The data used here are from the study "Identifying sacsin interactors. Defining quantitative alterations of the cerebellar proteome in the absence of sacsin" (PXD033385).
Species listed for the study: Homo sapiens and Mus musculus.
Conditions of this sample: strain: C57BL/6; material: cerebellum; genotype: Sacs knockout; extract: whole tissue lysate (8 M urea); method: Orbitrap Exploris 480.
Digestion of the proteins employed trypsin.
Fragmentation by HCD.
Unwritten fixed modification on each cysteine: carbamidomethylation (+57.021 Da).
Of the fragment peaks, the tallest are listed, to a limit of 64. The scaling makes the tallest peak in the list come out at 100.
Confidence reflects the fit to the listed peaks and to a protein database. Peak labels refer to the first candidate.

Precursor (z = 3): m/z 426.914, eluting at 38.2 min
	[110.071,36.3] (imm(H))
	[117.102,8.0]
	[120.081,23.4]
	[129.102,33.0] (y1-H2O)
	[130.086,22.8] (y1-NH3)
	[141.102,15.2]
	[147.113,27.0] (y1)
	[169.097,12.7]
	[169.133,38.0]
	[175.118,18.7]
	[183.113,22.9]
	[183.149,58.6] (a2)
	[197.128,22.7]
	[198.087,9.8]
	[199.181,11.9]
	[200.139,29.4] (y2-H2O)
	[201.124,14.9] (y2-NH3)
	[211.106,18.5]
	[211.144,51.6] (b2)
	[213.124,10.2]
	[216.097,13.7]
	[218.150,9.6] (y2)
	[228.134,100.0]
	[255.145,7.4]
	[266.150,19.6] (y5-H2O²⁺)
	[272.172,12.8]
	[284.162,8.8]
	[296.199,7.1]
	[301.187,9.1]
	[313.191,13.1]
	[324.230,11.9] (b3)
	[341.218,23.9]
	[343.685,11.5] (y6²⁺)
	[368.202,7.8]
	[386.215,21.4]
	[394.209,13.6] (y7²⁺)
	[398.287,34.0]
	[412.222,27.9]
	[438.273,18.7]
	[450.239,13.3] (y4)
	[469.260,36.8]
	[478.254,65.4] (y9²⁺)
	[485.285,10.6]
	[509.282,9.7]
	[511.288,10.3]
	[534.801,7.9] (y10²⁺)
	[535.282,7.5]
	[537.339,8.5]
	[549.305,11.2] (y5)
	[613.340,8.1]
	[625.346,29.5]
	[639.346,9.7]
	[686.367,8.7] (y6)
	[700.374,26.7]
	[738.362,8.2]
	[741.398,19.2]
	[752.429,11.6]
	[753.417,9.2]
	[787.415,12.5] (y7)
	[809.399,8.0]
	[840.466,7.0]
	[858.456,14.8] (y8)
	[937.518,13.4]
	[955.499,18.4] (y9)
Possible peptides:
  PLLPATHVTMAK (0.99)
Modifications: none; Formula: C58H99N15O15S; Calculated mass: 1277.7166 Da; Explained intensity: 40%; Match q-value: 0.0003; Protein: Isoleucine--tRNA ligase, mitochondrial (Iars2, Q8BIJ6); Residues: 375-386; Observed mass: 1277.720 Da